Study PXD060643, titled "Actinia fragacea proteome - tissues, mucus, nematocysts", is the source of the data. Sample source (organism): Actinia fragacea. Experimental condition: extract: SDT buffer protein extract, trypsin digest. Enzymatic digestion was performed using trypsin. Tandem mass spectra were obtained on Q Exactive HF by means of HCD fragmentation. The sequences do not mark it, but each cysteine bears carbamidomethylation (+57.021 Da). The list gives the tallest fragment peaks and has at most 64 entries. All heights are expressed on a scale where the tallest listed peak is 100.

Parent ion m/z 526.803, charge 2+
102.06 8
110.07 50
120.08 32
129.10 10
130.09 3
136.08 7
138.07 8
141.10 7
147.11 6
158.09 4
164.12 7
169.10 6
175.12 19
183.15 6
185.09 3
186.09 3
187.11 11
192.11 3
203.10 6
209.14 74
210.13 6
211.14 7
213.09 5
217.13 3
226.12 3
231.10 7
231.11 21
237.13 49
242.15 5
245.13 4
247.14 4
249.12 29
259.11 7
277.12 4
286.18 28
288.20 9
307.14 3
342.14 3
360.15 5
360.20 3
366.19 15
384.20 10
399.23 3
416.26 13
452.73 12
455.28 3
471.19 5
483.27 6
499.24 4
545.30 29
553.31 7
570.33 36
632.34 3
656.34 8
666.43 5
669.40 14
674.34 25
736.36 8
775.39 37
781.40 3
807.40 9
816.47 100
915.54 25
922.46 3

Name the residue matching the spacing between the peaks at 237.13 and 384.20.
Subtraction gives 147.07, which matches the residue mass of phenylalanine (F) (147.07).

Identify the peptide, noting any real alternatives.
- HVFVPIGGAR (99%)

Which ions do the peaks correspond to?
110.07 = immonium H | 120.08 = immonium F | 158.09 = y1-NH3 | 175.12 = y1 | 183.15 = PI-CO internal | 209.14 = a2 | 211.14 = PI internal | 237.13 = b2 | 247.14 = VF internal | 360.20 = y4 | 366.19 = b3-H2O | 384.20 = b3 | 455.28 = a4 | 483.27 = b4 | 553.31 = y6-NH3 | 570.33 = y6 | 669.40 = y7 | 816.47 = y8 | 915.54 = y9

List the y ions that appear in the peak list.
y1, y4, y6, y7, y8 and y9.

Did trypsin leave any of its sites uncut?
Zero missed sites.

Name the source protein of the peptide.
VWFA domain-containing protein (LOC116307829, A0A6P8J883, Actinia tenebrosa), residues 195 to 204.